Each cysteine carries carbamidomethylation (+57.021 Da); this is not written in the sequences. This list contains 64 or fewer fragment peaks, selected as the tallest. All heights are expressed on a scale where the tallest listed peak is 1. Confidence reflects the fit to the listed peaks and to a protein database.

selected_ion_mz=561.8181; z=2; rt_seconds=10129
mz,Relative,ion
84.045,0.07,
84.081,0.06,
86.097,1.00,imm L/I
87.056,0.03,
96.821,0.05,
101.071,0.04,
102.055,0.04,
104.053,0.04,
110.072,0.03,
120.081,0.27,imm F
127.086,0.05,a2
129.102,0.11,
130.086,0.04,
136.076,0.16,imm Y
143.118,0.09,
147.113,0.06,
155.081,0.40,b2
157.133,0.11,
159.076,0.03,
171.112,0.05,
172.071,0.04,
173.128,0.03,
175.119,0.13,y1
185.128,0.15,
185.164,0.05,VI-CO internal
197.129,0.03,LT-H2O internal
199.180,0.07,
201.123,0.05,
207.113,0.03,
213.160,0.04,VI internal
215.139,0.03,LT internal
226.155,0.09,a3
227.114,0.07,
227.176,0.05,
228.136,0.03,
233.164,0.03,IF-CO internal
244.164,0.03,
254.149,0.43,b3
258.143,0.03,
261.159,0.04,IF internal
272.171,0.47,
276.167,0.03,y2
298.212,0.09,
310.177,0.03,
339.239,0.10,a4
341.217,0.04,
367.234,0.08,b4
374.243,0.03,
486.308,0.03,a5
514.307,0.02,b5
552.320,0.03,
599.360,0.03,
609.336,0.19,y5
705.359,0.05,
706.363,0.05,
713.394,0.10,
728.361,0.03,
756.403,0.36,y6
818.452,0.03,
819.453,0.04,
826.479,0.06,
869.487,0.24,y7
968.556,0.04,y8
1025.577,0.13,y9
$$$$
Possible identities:
1) PGVIFGYLTR: high, 99%
Chemical formula: C54H83N13O13
Calculated mass: 1121.6233 Da
Explained intensity: 61%
Bond coverage: 7 of 9
Peptide ends: one end was not made by the enzyme
Order not shown by the fragments: G6-L8

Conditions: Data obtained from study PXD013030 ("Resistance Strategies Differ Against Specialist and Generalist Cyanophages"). Experimental condition: organism: Synechococcus; treatment: cyanophage infection. Digestion of the proteins employed trypsin. MS2 spectra: HCD, acquired on Q Exactive.